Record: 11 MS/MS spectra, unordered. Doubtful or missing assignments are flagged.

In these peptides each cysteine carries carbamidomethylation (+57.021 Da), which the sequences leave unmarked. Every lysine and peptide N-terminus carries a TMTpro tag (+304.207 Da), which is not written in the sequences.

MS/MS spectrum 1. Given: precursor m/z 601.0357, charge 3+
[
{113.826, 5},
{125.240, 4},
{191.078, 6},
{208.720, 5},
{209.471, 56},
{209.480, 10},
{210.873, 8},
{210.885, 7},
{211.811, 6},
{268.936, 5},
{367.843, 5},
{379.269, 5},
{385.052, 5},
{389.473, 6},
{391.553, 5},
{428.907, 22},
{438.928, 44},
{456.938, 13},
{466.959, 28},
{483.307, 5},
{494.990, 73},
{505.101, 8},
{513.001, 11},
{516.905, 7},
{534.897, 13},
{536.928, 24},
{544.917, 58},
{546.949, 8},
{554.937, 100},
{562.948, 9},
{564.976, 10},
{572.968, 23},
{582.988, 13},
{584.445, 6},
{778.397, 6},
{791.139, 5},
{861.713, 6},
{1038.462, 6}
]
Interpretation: no peptide assigned
Neutral mass: 1800.085 Da

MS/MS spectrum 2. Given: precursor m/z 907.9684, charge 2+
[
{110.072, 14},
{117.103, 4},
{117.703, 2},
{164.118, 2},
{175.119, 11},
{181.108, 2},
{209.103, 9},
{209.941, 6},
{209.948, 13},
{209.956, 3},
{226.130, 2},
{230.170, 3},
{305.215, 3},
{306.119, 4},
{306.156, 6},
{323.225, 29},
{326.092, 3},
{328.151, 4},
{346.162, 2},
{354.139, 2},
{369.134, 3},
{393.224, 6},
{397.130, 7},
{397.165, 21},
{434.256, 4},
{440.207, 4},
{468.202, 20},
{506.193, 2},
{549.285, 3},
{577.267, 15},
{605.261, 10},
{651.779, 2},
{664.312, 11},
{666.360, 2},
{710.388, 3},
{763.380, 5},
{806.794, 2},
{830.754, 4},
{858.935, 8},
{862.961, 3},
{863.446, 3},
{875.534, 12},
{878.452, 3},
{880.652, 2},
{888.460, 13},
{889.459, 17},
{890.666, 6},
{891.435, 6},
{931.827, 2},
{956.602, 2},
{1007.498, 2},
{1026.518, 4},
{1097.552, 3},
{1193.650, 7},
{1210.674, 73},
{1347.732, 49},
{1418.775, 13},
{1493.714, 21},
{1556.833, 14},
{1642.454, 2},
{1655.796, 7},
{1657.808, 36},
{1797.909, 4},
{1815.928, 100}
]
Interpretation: unidentified
Neutral mass: 1813.922 Da

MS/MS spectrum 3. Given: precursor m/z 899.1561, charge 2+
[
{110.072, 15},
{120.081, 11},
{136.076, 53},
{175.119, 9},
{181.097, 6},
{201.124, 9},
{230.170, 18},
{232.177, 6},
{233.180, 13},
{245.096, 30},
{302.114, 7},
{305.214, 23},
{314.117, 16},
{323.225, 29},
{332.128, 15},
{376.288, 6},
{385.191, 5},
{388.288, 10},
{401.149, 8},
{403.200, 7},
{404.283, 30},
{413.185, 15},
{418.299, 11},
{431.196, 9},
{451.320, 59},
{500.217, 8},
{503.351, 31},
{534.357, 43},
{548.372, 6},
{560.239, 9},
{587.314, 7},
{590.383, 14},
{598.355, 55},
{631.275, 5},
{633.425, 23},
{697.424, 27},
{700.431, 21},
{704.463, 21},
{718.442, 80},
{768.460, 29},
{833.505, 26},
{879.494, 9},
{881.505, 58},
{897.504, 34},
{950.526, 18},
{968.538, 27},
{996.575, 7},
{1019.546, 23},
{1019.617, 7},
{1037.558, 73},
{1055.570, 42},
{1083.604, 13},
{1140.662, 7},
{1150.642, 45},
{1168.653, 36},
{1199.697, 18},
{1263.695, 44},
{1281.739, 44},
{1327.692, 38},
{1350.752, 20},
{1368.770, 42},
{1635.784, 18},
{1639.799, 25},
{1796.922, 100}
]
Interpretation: no peptide assigned
Neutral mass: 1796.298 Da

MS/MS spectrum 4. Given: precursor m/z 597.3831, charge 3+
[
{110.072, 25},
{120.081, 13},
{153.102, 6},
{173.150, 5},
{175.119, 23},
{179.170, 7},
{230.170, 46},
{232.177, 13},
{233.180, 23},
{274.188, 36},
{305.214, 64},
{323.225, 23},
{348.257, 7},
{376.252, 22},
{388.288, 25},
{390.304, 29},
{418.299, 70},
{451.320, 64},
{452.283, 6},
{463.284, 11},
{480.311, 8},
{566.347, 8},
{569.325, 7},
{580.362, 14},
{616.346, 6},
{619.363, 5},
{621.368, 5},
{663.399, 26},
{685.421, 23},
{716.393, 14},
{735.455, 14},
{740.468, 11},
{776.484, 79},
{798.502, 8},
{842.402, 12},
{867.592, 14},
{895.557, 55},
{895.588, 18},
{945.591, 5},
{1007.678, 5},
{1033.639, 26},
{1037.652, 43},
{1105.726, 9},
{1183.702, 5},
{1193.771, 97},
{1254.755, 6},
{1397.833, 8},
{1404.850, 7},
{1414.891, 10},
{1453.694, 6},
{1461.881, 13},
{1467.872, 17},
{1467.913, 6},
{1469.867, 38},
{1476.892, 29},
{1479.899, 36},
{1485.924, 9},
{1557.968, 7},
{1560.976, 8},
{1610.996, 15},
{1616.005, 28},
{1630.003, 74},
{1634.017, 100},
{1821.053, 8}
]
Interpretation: ASKPLSFK
Probability correct: 90%
Precursor error: -0.5 ppm
Neutral mass: 1789.127 Da
Peak assignments:
* 451.320 = y1
* 685.421 = y3
* 798.502 = y4
* 895.557 = y5
* 1414.891 = y7
* 376.252 = b1
* 463.284 = b2
* 895.588 = b3
* 1105.726 = b5
* 348.257 = a1
* 867.592 = a3
* 120.081 = imm(F)
* 305.214 = intact tag

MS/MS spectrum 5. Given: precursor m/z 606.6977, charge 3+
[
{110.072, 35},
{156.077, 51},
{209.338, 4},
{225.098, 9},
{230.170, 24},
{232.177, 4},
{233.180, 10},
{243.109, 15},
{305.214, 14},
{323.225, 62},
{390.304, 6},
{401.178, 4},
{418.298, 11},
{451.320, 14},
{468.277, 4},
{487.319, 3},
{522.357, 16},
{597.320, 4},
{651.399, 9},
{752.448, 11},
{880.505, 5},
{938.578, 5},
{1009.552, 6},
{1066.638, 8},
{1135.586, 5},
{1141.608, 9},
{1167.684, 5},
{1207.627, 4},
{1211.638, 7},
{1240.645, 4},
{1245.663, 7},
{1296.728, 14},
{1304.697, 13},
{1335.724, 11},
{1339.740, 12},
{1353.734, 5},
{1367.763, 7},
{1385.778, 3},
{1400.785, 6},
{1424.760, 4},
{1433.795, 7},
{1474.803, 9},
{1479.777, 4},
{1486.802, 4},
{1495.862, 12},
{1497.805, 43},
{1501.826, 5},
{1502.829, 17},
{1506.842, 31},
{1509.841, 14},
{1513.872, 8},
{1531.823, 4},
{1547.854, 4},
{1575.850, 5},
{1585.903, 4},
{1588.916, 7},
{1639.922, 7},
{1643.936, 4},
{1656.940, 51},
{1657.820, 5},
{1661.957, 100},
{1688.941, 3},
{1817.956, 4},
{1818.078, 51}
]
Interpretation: KAETEEAK
Probability correct: 30%
Neutral mass: 1817.071 Da
Peak assignments:
* 451.320 = y1
* 522.357 = y2
* 651.399 = y3
* 1167.684 = b5
* 1296.728 = b6
* 1367.763 = b7
* 1818.078 = prec
* 305.214 = intact tag

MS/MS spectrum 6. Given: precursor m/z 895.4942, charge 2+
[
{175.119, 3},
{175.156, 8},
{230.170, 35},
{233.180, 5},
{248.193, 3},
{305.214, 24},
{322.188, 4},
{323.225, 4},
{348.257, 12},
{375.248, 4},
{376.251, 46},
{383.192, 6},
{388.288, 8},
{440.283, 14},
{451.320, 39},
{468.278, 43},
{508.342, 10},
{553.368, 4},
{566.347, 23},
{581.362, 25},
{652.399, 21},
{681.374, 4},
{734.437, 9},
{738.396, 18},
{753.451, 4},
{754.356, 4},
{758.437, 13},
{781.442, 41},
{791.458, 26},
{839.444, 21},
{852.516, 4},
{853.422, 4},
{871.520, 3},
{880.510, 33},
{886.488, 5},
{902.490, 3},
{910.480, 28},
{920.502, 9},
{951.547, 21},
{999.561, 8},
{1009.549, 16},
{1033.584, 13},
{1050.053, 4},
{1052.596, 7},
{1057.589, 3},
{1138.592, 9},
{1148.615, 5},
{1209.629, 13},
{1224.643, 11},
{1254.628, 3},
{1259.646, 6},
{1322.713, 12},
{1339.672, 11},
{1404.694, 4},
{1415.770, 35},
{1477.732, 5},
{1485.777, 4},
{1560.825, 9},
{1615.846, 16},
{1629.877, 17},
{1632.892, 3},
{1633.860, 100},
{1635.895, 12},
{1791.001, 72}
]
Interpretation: no reliable match
Neutral mass: 1788.974 Da

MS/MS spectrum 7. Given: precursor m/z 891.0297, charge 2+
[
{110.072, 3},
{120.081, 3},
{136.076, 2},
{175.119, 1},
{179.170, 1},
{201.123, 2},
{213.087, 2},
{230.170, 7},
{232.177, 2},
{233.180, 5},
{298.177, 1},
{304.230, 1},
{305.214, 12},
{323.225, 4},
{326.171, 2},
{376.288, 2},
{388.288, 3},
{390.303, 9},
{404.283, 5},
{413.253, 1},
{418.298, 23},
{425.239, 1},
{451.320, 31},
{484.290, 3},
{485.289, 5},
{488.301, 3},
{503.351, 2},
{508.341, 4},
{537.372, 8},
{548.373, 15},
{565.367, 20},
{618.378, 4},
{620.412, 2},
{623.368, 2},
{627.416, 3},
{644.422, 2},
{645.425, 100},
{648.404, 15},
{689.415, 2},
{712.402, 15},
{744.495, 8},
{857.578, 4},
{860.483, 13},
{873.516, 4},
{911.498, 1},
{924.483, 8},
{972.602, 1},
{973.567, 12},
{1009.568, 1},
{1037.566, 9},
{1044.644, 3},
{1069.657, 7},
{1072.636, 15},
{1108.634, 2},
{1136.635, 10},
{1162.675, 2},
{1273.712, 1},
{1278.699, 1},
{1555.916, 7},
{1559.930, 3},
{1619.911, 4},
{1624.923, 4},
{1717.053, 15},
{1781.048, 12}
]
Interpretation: none found
Neutral mass: 1780.045 Da

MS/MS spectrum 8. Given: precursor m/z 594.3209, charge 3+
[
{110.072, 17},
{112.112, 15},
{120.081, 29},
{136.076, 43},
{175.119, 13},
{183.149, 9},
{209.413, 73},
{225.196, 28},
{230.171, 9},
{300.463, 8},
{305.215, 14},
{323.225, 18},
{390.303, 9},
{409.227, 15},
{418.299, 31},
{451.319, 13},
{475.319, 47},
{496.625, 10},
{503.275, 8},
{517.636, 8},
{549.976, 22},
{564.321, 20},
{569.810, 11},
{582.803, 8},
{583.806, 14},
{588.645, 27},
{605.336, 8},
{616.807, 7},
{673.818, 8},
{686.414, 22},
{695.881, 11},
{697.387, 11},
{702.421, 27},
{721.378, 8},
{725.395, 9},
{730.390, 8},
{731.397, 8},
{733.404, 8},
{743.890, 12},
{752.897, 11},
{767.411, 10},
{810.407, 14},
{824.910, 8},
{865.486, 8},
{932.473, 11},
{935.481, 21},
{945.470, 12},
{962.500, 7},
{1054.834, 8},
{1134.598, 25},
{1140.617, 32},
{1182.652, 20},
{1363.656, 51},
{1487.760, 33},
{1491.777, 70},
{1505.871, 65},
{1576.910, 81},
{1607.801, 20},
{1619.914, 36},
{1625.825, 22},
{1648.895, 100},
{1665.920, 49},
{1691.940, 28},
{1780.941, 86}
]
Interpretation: no confident match
Neutral mass: 1779.941 Da

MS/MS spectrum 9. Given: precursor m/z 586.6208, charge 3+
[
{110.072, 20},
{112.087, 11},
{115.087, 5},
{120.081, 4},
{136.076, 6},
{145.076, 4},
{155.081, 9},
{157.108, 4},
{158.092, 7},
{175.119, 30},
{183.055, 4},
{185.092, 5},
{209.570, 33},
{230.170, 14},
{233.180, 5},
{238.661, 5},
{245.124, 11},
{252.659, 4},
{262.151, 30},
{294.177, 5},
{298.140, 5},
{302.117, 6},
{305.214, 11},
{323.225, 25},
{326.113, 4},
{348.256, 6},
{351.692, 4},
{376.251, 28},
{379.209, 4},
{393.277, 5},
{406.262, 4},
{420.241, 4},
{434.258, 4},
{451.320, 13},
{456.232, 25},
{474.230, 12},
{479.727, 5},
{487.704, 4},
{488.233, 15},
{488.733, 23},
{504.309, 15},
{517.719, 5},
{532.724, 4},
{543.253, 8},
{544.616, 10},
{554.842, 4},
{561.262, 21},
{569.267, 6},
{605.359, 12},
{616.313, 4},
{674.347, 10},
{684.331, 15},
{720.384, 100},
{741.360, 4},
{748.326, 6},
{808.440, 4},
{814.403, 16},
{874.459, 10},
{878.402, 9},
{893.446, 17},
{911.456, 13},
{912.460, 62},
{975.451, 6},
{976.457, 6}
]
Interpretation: no peptide assigned
Neutral mass: 1756.841 Da

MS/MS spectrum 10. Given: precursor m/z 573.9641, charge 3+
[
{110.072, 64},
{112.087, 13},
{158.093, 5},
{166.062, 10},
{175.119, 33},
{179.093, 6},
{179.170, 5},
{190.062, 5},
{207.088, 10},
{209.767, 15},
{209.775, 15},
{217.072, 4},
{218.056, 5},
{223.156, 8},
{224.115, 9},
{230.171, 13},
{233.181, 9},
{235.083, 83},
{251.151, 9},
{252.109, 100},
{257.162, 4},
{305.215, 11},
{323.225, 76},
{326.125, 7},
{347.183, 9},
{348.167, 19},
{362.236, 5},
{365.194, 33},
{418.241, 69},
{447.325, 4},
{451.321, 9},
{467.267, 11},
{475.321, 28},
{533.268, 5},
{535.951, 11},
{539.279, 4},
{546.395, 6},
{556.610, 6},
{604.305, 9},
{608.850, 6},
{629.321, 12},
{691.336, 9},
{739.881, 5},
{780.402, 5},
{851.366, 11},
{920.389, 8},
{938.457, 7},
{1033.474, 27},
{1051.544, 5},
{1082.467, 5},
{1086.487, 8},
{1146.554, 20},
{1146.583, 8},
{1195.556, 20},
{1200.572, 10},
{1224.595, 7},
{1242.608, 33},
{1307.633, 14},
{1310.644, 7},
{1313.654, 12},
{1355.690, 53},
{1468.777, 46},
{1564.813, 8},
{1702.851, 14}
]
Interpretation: NHLLSCSADGSVR
Probability correct: 95%
Precursor error: +0.6 ppm
Neutral mass: 1718.870 Da
Peak assignments:
* 175.119 = y1
* 418.241 = y4
* 533.268 = y5
* 604.305 = y6
* 691.336 = y7
* 851.366 = y8
* 158.093 = y1-17
* 257.162 = y2-17
* 920.389 = y9-18
* 1033.474 = y10-18
* 1146.554 = y11-18
* 110.072 = imm(H)
* 112.087 = imm(R-17)
* 305.215 = intact tag

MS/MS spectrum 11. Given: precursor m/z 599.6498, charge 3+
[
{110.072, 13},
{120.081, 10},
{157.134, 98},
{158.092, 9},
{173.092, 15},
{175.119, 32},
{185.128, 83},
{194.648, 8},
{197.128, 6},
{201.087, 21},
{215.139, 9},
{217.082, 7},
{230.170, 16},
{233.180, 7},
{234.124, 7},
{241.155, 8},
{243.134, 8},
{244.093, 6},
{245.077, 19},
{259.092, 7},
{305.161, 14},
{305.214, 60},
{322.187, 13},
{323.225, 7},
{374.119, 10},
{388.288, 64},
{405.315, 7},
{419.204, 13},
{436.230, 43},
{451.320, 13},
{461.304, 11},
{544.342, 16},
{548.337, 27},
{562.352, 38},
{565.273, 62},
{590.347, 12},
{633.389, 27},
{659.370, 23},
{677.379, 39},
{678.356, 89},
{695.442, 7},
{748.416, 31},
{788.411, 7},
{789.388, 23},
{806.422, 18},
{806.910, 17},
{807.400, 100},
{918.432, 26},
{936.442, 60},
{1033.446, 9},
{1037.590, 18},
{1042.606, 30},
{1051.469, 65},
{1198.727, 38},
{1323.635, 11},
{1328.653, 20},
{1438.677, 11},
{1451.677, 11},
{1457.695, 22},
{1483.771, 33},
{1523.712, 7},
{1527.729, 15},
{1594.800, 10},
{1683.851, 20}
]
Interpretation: not identified
Neutral mass: 1795.928 Da

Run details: Derived from Python bivittatus. The proteins underwent trypsin digestion. MS/MS acquired on Q Exactive HF-X. Fragment m/z values are singly charged equivalents where a charge could be assigned, and as recorded otherwise.